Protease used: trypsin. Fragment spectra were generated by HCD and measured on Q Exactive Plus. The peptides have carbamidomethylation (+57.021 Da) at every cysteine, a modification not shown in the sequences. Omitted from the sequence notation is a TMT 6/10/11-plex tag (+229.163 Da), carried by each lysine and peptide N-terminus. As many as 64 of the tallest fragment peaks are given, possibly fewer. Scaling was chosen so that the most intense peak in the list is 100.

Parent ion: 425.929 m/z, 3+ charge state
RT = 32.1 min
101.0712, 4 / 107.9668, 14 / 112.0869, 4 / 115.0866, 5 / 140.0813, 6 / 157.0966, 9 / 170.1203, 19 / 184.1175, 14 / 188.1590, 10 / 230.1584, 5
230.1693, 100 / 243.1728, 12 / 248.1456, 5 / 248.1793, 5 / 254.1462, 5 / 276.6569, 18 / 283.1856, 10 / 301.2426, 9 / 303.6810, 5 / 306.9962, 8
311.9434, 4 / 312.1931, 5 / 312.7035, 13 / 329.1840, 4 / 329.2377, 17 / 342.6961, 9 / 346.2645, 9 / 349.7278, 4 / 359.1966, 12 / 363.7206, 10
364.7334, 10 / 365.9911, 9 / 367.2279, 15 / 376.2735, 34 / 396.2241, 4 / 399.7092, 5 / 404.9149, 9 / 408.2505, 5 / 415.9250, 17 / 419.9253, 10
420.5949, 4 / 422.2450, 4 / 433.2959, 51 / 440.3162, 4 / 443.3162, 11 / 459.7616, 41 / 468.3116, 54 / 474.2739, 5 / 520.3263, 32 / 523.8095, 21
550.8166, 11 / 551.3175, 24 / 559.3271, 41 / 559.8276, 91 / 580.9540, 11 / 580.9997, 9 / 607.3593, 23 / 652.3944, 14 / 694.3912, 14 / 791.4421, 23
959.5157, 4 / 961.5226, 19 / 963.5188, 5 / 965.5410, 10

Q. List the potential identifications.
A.
  VRPSSSGK: confident, 99%

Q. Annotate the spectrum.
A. R-NH3 immonium = 112.0869 | whole tag = 230.1693 | b2^2+ = 243.1728 | b3-NH3^2+ = 283.1856 | a1 = 301.2426 | b1 = 329.2377 | y1 = 376.2735 | y6^2+ = 396.2241 | precursor-H2O^3+ = 419.9253 | b6^2+ = 422.2450 | y2 = 433.2959 | b2-NH3 = 468.3116 | y7^2+ = 474.2739 | y3 = 520.3263 | y4 = 607.3593 | b4-NH3 = 652.3944 | y5 = 694.3912 | y6 = 791.4421

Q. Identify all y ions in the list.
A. y1, y2, y3, y4, y5, y6 and y7.

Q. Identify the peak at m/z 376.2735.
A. mz=376.2735; ion=y1; description=the last residue (K), charge 1+